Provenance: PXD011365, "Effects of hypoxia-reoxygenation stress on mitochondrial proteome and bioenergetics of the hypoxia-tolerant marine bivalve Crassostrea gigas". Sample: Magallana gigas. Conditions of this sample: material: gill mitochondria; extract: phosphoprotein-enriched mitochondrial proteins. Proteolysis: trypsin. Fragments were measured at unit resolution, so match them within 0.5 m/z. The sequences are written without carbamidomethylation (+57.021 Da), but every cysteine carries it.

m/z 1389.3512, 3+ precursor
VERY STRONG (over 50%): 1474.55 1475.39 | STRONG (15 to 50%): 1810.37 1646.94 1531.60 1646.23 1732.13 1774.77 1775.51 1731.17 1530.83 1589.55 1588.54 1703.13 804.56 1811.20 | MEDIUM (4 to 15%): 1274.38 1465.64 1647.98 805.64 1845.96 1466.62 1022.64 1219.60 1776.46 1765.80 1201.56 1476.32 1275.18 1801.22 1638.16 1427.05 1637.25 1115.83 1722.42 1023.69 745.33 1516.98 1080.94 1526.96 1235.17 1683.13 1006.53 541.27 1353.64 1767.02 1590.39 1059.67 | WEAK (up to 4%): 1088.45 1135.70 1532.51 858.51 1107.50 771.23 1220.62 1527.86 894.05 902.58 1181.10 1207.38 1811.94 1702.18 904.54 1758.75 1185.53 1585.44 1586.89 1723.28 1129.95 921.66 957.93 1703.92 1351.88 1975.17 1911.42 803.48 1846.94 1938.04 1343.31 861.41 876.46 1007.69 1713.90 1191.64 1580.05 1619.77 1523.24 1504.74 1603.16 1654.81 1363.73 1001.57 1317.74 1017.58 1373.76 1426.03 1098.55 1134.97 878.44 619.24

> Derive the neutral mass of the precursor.
The m/z less the proton mass (1.00728), all multiplied by 3, is 4165.032 Da.

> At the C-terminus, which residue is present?
That is lysine (K).

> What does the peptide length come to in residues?
38 residues in total.

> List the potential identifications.
AFEEAASGIDDIPFGVTSEADLFKEYEVESDGIVLFKK
Estimated confidence: 99%

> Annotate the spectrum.
619.24 → b6
745.33 → b8-H2O
804.56 → y7
805.64 → y7 13C
876.46 → b9
902.58 → y8-NH3
1006.53 → y9
1007.69 → y9 13C
1022.64 → y17++
1088.45 → b11-H2O
1115.83 → y19++
1135.70 → y10
1219.60 → b12
1220.62 → b12 13C
1274.38 → y22++
1363.73 → y12
1465.64 → y26-H2O++ or y26-NH3++
1474.55 → y26++
1526.96 → y13
1527.86 → y13 13C
1530.83 → y27++
1588.54 → y28++
1619.77 → b16
1646.23 → y29++
1731.17 → y31++
1774.77 → y32++
1810.37 → y33++

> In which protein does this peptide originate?
Protein disulfide-isomerase (CGI_10026048, K1Q6X5), residues 166 to 203; number of other genes with the same peptide: 4.

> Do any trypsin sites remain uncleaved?
n = 2; after K24 and K37.

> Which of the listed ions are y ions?
y7, y9, y10, y12, y13, y17, y19, y22, y26, y27, y28, y29, y31, y32 and y33.